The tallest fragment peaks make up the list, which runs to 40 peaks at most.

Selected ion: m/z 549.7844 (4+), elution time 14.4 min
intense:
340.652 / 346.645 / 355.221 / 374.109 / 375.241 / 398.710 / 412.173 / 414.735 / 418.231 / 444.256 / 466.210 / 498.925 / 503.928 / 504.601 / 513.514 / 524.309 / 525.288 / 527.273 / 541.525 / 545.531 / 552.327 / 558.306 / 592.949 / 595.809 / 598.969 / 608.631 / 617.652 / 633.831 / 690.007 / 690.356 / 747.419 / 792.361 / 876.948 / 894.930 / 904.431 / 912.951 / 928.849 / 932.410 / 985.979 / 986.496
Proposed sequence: KPFANEDEYKKTEEIVQK 65% / something unlisted 35%
Observed mass: 2195.108 Da
Labelled peaks:
  503.93 y12(3+)
  876.95 y14(2+)
  608.63 y15(3+)
  985.98 y16(2+)
  690.01 y17(3+)
  444.26 b4
  558.31 b5
  466.21 b8(2+)
  545.53 precursor-NH3(4+)

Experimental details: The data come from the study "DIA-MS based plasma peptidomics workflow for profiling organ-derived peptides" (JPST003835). Sample from Mus musculus. Conditions of this sample: material: kidney; extract: endogenous peptide extract. No enzymatic digestion preceded the measurement of these peptides. The measurements were made on timsTOF HT.